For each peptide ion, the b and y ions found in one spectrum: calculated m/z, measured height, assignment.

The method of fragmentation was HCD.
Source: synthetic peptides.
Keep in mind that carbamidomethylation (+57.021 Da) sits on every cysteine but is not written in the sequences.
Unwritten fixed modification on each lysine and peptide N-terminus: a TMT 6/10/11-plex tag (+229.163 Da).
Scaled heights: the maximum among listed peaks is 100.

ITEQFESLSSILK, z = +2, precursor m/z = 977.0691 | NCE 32
343.2543 75 b1
376.2757 100 y1
444.3019 29 b2
445.2996 3 y6^2
489.3598 64 y2
573.3445 47 b3
602.4438 21 y3
689.4759 27 y4
701.4031 52 b4
776.5079 53 y5
848.4716 32 b5
889.5920 20 y6
1064.5461 31 b7
1105.6666 34 y8
1177.6302 26 b8
1252.7350 32 y9
1264.6622 20 b9
1351.6943 17 b10
1380.7936 26 y10
1464.7783 17 b11
1509.8362 16 y11
1577.8624 23 b12
1610.8839 52 y12

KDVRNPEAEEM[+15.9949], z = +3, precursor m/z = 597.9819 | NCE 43
166.0532 98 y1
294.2177 9 b1^2
295.0958 6 y2
351.7312 100 b2^2
401.2654 10 b3^2
479.3159 24 b4^2
536.3374 25 b5^2
584.8638 9 b6^2
587.4281 12 b1
649.3851 96 b7^2
684.9036 38 b8^2
702.4550 74 b2
749.4249 46 b9^2
813.9462 9 b10^2
1090.4834 4 y9

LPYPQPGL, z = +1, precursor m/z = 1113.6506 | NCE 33
189.1234 4 y2
286.1761 100 y3
343.2543 97 b1
414.2347 3 y4
440.3070 24 b2
511.2875 46 y5
603.3704 96 b3
674.3508 9 y6
700.4232 4 b4
771.4036 31 y7
828.4817 44 b5
982.5559 3 b7

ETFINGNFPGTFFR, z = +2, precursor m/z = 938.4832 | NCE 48
175.1190 60 y1
322.1874 11 y2
359.2128 100 b1
460.2605 77 b2
469.2558 7 y3
570.3035 2 y4
607.3289 58 b3
627.3250 2 y5
720.4130 18 b4
724.3777 14 y6
834.4559 9 b5
871.4461 3 y7
891.4774 7 b6
1005.5203 8 b7
1042.5105 2 y9
1156.5535 2 y10

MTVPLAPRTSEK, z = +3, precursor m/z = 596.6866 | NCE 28
361.2107 28 b1
376.2757 24 y1
462.2584 36 b2
473.7796 18 y6^2
505.3183 8 y2
509.2982 6 y7^2
548.3309 18 b8^2
561.3268 100 b3
565.8402 2 y8^2
592.3503 22 y3
598.8548 2 b9^2
614.3666 72 y9^2
642.3708 4 b10^2
658.3796 4 b4
663.9008 20 y10^2
693.3980 44 y4
706.8921 14 b11^2
714.4246 52 y11^2
771.4636 38 b5
842.5007 38 b6
946.5519 4 y6
1017.5891 2 y7
1227.7258 20 y9

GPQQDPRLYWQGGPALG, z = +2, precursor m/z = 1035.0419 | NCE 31
287.1917 5 b1
357.2133 2 y4
512.3030 2 b3
640.3616 3 b4
755.3885 100 b5
799.9175 1 b11^2
828.4282 2 b12^2
856.9390 3 b13^2
905.4653 1 b14^2
940.9839 9 b15^2
997.5259 7 b16^2
1314.6953 64 y12

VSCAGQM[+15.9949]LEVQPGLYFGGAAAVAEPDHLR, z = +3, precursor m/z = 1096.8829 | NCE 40
175.1190 52 y1
288.2030 6 y2
329.2386 21 b1
416.2707 8 b2
425.2619 100 y3
540.2889 3 y4
576.3013 29 b3
637.3416 51 y5
647.3384 44 b4
704.3599 33 b5
766.3842 8 y6
832.4185 85 b6
837.4213 17 y7
936.4897 14 y8
979.4539 34 b7
1007.5269 16 y9
1078.5640 18 y10
1092.5380 13 b8
1149.6011 6 y11
1206.6226 11 y12
1221.5806 25 b9
1263.6440 36 y13
1320.6489 14 b10
1321.6552 6 y25^2
1410.7124 26 y14
1448.7075 9 b11
1573.7758 11 y15
1686.8599 3 y16
1743.8813 4 y17
1840.9341 15 y18

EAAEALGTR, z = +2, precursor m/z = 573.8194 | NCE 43
175.1190 100 y1
276.1666 6 y2
333.1881 12 y3
359.2128 67 b1
430.2499 28 b2
446.2722 8 y4
501.2870 35 b3
517.3093 41 y5
630.3297 92 b4
646.3519 6 y6
701.3668 80 b5
717.3890 10 y7
788.4261 33 y8
814.4508 16 b6
871.4723 12 b7

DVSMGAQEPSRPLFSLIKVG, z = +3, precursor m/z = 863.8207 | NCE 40
345.1971 100 b1
444.2656 28 b2
531.2976 34 b3
532.3656 30 y3
645.4497 21 y4
662.3381 21 b4
694.3455 8 b11^2
719.3596 37 b5
758.5338 8 y5
771.9821 45 y12^2
790.3967 25 b6
845.5658 11 y6
916.4641 11 b15^2
918.4553 25 b7
973.0062 18 b16^2
992.6342 11 y7
1029.5482 7 b17^2
1030.0822 12 y17^2
1047.4978 32 b8
1073.5983 10 y18^2
1123.1324 14 y19^2
1202.7710 14 y9

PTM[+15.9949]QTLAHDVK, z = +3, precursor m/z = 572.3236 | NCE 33
364.2186 100 y4^2
376.2757 40 y1
399.7372 21 y5^2
428.2707 4 b2
456.2792 5 y6^2
475.3441 57 y2
506.8031 4 y7^2
563.2999 13 b8^2
575.3060 10 b3
590.3711 90 y3
620.8133 24 b9^2
644.3500 3 y9^2
670.3475 6 b10^2
703.3646 8 b4
727.4300 48 y4
798.4671 26 y5
804.4123 18 b5
911.5512 4 y6
917.4964 13 b6
988.5335 26 b7